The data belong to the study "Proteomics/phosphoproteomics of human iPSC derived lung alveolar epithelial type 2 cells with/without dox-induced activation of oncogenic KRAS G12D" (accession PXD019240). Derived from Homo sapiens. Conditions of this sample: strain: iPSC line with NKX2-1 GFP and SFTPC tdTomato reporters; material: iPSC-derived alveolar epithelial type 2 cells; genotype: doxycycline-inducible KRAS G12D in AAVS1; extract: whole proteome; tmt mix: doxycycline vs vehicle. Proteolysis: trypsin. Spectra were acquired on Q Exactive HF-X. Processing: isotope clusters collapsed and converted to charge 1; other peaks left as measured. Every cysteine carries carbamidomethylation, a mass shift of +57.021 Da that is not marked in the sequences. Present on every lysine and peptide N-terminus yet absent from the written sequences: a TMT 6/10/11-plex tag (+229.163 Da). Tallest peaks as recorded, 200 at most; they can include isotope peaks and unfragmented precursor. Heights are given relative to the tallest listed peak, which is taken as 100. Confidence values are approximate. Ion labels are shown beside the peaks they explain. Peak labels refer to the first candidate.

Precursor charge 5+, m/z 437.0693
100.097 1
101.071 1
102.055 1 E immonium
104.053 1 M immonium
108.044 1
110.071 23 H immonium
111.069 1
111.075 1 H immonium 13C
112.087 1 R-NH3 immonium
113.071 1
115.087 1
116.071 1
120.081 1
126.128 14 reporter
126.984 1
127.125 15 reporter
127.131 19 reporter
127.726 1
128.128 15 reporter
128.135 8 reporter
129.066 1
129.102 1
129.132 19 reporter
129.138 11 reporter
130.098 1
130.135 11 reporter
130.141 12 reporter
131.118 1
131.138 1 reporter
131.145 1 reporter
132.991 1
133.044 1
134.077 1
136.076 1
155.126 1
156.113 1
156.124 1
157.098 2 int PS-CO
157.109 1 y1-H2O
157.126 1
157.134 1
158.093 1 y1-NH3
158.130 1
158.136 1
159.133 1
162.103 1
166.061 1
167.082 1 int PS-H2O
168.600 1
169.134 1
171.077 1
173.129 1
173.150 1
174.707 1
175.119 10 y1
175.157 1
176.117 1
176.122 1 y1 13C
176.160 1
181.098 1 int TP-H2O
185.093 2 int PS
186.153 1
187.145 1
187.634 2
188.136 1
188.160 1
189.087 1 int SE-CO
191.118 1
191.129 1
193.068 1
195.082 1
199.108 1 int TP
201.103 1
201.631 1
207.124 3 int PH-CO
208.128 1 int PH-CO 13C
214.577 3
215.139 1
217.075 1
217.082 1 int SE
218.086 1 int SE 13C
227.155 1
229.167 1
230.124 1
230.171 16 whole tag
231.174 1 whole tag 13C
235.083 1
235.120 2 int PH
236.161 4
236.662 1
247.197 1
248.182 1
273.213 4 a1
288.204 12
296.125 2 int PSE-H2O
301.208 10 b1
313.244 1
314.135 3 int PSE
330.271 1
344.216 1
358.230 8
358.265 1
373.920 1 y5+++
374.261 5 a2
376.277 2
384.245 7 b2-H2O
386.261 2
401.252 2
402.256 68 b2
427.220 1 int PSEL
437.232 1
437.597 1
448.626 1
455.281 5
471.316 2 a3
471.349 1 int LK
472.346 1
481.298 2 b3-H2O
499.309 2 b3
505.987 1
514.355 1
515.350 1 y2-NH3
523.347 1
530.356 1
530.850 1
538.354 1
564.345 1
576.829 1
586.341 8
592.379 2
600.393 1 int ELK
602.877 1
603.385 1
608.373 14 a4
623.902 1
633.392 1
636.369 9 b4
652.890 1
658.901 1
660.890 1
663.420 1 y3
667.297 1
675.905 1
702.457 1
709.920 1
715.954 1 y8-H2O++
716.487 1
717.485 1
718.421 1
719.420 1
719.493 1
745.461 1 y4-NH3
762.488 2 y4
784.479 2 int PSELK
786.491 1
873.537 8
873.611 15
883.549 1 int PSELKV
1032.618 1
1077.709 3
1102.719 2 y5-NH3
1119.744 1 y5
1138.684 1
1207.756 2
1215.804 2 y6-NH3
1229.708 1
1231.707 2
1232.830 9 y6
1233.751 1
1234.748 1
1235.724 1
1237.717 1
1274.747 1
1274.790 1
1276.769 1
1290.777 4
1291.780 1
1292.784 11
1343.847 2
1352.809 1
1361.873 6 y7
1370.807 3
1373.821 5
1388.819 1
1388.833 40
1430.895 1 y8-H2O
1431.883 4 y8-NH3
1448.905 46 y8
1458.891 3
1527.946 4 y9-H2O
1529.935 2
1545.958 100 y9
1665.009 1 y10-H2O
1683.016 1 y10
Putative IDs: {"ATPHPSELKVMKR": 0.99}
Chemical formula: C89[13C]12H172N23[15N]3O24S
Monoisotopic mass: 2180.3072 Da
Mass error: +1.3 ppm
Share of listed intensity explained: 72%
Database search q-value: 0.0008
Protein: Protein scribble homolog (SCRIB, Q14160)
Position in protein: 474-486
Organism: Homo sapiens
Observed mass: 2180.310 Da
Residues the ladder does not order: M11-K12